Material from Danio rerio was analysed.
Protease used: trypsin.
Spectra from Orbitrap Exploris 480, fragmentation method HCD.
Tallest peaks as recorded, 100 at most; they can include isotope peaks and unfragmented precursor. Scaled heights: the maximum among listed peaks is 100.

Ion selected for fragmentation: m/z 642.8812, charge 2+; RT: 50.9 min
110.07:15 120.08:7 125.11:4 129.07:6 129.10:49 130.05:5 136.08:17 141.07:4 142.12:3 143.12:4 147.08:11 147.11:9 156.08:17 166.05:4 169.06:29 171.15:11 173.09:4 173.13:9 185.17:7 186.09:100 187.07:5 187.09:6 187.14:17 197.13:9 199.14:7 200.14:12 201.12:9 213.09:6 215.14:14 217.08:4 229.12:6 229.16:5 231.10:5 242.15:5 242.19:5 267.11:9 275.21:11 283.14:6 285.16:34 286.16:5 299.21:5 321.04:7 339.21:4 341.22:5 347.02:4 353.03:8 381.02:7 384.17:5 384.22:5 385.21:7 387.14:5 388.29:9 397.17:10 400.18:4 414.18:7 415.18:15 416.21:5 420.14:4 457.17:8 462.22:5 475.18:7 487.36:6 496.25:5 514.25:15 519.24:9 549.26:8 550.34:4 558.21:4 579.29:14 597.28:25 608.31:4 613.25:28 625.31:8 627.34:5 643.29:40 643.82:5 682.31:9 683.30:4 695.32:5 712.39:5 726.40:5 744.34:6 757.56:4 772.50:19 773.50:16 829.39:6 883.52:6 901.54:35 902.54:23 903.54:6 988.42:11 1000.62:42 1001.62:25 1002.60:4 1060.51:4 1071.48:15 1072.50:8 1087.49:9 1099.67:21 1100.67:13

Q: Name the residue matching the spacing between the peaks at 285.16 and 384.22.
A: Delta = 99.06; match: valine (V) (residue mass 99.07).

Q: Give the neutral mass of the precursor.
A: The calculation (m/z − 1.00728) × 2 returns 1283.748 Da.

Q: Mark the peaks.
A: y1 = 147.11, y2 = 275.21, y3 = 388.29, y4 = 487.36, y7 = 772.50, y8 = 901.54, y10 = 1099.67, y10^2 = 550.34, b2 = 186.09, b3 = 285.16, b4 = 384.22, y1-H2O = 129.10, y8-H2O = 883.52, b2-NH3 = 169.06, VVEG internal = 385.21, EGLD internal = 415.18, b2 13C = 187.09, b3 13C = 286.16, y7 13C = 773.50, y8 13C = 902.54, y8 13C2 = 903.54, y10 13C = 1100.67

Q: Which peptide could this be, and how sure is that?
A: GQVVEGLDVIKK (99%)

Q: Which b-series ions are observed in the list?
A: b2, b3 and b4.